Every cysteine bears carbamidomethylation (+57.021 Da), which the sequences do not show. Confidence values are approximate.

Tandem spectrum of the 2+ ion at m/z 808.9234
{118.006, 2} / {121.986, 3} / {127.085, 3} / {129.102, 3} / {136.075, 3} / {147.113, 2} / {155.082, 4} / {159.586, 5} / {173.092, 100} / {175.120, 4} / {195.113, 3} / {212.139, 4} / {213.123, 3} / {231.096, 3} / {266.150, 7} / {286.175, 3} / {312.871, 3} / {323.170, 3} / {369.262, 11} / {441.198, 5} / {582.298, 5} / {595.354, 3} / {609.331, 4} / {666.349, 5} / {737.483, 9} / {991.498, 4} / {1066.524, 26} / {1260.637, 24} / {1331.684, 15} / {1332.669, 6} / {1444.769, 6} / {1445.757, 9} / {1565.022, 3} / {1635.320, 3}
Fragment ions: {"173.092": "y2 +PG", "286.175": "y3 +L", "609.331": "b6", "666.349": "b7 +G", "1066.524": "b13", "582.298": "b14^2+ +P", "1260.637": "b15 +P", "1331.684": "b16 +A", "1444.769": "b17 +L", "155.082": "y2-H2O", "991.498": "b12-H2O", "195.113": "internal-PP", "266.150": "internal-PPA", "323.170": "internal-AGPP"}
Rank 1: SLSALHGAGGSAGPPALPG
Estimated probability: 90%
Precursor error: +0.3 ppm
Intensity explained: 71%
Cleavages seen: 7 of 18
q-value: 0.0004
Protein match: Neuronal pentraxin receptor (NPTXR, O95502)
Location: 58-76
Species: Homo sapiens
Observed mass: 1615.832 Da

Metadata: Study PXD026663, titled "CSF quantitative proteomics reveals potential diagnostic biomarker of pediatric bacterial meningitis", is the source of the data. Sample organism: Homo sapiens. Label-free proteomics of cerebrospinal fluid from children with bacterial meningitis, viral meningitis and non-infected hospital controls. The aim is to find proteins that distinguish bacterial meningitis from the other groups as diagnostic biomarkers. The sample: material: cerebrospinal fluid. Proteins were proteolysed with trypsin. MS used: Q Exactive. Multiply charged fragments may be listed at their singly charged m/z, since the data were charge-deconvoluted.